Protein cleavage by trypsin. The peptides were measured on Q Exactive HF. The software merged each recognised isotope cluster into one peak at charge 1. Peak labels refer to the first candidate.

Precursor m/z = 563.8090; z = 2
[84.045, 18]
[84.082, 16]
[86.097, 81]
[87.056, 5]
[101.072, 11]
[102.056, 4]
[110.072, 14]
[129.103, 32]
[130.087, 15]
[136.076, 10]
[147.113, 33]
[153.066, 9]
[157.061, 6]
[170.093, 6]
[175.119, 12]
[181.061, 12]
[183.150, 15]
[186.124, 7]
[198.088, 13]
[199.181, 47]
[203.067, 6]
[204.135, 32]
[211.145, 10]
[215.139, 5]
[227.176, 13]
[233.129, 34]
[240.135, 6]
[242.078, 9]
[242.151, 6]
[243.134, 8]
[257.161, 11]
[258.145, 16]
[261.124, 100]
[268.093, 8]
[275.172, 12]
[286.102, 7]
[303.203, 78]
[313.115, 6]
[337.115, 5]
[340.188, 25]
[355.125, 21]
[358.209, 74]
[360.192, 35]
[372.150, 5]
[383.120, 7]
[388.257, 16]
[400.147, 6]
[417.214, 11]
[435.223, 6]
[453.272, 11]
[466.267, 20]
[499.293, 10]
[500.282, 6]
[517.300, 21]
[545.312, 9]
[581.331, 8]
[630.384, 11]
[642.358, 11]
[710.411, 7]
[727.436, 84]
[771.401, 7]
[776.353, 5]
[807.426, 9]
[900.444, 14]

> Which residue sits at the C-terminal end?
Lysine [K].

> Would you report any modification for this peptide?
None to report.

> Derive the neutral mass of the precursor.
Take the m/z, subtract 1.00728, multiply what remains by 2, and you get 1125.603 Da.

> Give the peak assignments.
147.113: y1 | 204.135: y2 | 358.209: y4 | 642.358: y8 | 771.401: y9 | 900.444: y10 | 227.176: b2 | 129.103: y1-H2O | 130.087: y1-NH3 | 186.124: y2-H2O | 199.181: a2 | 84.045: immonium E-H2O | 84.082: immonium K-NH3 | 86.097: immonium L/I | 102.056: immonium E

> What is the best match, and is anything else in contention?
1. LIEEGGGIPGGK (0.99)